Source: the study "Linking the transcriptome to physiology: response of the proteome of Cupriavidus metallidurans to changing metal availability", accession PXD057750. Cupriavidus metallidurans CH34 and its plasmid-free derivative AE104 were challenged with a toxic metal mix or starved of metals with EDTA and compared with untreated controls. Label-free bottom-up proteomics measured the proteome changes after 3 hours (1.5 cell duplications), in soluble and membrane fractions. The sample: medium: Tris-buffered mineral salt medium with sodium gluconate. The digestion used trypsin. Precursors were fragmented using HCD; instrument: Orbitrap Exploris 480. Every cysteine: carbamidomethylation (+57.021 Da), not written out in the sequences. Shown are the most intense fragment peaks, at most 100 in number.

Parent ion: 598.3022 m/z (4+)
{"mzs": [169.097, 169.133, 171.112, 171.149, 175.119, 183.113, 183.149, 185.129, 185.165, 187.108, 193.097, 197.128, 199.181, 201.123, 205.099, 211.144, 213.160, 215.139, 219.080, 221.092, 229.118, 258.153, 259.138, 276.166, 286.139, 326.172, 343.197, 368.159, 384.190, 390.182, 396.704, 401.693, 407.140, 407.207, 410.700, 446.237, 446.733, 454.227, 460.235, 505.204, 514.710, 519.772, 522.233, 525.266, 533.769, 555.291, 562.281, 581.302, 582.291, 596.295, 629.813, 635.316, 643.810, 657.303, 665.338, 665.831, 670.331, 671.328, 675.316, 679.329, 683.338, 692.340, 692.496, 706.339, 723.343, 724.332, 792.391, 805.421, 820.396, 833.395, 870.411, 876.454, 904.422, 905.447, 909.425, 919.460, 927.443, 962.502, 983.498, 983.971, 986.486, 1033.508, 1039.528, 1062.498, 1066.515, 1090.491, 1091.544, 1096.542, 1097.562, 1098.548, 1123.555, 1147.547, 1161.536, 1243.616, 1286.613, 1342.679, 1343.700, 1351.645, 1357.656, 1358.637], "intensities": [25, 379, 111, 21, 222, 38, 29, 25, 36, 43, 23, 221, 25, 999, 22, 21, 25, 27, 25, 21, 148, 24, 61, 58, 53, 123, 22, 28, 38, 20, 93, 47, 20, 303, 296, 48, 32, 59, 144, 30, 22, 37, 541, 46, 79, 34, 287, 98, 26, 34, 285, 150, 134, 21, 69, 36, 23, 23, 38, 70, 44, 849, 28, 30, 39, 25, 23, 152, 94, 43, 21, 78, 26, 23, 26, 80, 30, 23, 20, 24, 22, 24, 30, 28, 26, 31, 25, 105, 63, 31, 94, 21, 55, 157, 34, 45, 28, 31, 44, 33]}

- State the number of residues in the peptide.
  It contains 22 residues.

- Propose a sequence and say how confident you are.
  DIPVEQAASHVFGYAIGLDMTR (0.99)

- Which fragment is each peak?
  int(PV-CO) 169.133
int(IG) 171.112
y(1) 175.119
int(IP-CO) 183.149
int(AI) 185.129
int(GY-CO) 193.097
int(PV) 197.128
a(2) 201.123
int(IP) 211.144
int(GY) 221.092
b(2) 229.118
y(2)-H2O 258.153
y(2)-NH3 259.138
y(2) 276.166
int(GLD) 286.139
b(3) 326.172
int(FGY) 368.159
y(3)-NH3 390.182
y(3) 407.207
int(PVEQ) 454.227
y(4)-NH3 505.204
y(4) 522.233
int(PVEQA) 525.266
y(5) 635.316
y(6)-NH3 675.316
y(6) 692.340
y(7) 805.421
y(8) 876.454
b(19)-H2O++ 983.498
b(19)-NH3++ 983.971
y(9) 1039.528
y(10) 1096.542
y(11) 1243.616
y(12) 1342.679
b(13) 1351.645

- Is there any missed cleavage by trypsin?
  No missed cleavages.

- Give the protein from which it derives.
  Probable 2-keto-4-pentenoate hydratase / 2-oxohepta-3-ene-1,7-dioic acid hydratase (Catechol pathway) oxidoreductase protein (Rmet_0279, Q1LRR1), residues 130 to 151.

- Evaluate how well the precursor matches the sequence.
  By calculation the m/z is 598.3007, which means an error of +2.5 ppm.

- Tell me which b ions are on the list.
  b2, b3 and b13.